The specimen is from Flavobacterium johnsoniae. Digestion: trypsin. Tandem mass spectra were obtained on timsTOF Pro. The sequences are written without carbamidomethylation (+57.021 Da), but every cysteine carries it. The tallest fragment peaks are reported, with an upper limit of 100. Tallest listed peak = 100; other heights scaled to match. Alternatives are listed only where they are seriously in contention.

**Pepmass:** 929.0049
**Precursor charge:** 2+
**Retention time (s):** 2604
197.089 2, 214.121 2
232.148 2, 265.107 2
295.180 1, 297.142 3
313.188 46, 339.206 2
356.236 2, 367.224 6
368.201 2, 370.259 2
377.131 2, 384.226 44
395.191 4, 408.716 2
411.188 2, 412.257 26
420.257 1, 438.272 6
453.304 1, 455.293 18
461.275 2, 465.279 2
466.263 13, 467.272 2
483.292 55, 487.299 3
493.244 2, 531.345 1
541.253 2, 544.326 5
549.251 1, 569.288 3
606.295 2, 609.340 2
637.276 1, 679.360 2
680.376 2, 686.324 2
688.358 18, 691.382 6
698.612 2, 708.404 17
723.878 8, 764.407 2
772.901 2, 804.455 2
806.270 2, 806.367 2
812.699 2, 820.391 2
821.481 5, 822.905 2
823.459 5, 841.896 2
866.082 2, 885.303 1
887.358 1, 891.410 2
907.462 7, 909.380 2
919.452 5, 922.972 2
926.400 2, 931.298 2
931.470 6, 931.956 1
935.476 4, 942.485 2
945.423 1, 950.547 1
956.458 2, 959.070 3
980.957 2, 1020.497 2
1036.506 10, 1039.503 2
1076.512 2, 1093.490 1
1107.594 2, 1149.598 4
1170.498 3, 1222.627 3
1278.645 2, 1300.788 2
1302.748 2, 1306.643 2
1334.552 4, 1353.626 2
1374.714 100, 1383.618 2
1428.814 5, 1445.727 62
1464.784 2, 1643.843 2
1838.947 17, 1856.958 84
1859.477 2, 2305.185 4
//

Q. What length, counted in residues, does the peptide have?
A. A total of 19 residues.

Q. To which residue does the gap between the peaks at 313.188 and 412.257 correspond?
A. A difference of 99.069 is observed; it matches valine (V), residue mass 99.068.

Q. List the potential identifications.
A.
1. VNVVAPGAIETDFGGGVVR (prob. 0.99)

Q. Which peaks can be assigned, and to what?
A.
197.09	b2-NH3
214.12	b2
295.18	b3-H2O
313.19	b3
356.24	y3-NH3
384.23	internal NVVA
412.26	b4
465.28	b5-H2O
466.26	b5-NH3
483.29	b5
487.30	y5
544.33	y6
691.38	y7
708.40	b8
764.41	y16-NH3²⁺
772.90	y16²⁺
804.46	b9-NH3
821.48	b9
907.46	y9
950.55	b10
1036.51	y10
1149.60	y11
1374.71	y14
1445.73	y15
1643.84	y17

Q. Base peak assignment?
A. At m/z 1374.714: y14, corresponding to the last 14 residues (PGAIETDFGGGVVR), charge 1+.

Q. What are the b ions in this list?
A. b2, b3, b4, b5, b8, b9 and b10.

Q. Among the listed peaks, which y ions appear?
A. y5, y6, y7, y9, y10, y11, y14, y15, y16 and y17.

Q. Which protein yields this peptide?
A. NAD(P)-dependent dehydrogenase, short-chain alcohol dehydrogenase family (SAMN05444388_10734, A0A1M5QH89), residues 184 to 202 (other genes whose proteins hold it: 1).